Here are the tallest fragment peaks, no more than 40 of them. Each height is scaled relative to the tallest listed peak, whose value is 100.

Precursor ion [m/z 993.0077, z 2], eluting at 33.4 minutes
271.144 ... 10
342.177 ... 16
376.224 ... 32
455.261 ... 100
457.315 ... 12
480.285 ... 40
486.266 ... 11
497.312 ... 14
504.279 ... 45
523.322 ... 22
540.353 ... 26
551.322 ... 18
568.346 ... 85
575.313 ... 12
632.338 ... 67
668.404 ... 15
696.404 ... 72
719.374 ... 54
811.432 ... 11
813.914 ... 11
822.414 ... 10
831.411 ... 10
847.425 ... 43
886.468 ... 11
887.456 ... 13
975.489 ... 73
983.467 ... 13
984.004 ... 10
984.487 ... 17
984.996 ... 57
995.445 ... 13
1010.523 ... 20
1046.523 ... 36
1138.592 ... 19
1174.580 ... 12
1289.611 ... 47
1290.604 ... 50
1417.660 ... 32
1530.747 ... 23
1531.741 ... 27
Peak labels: 342.177 [b4+]; 376.224 [y3+]; 455.261 [b5+]; 486.266 [y4-H2O+]; 504.279 [y4+]; 540.353 [a6+]; 551.322 [b6-NH3+]; 568.346 [b6+]; 575.313 [y5+]; 632.338 [y6+]; 696.404 [b7+]; 719.374 [y7+]; 811.432 [b8+]; 813.914 [y15-NH3++]; 822.414 [y15++]; 847.425 [y8+]; 975.489 [y9+]; 984.004 [prec-H2O++]; 984.487 [prec-NH3++]; 1010.523 [b10+]; 1046.523 [y10+]; 1138.592 [b11+]; 1174.580 [y11+]; 1289.611 [y12+]; 1290.604 [y12+ M+1]; 1417.660 [y13+]; 1530.747 [y14+]; 1531.741 [y14+ M+1]
Ranked matches:
* AAAQLLQS(fo)QAQQSGAQQTK: good
Chemical formula: C81H137N27O31; Calculated monoisotopic mass: 1983.9974 Da; Precursor error: +1.7 ppm; Explained intensity: 81%; Protein: Septin-11 (SEPTIN11, Q9NVA2); Residues: 400-418; Organism: Homo sapiens; Measured neutral mass: 1984.001 Da; Order taken from the database: A1-Q4, Q17-K19

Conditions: The sample is from Homo sapiens. Experimental condition: material: cerebral cortex; clinical group: chronic traumatic encephalopathy; extract: sarkosyl-insoluble fraction. Protease: trypsin. Which instrument? timsTOF Pro.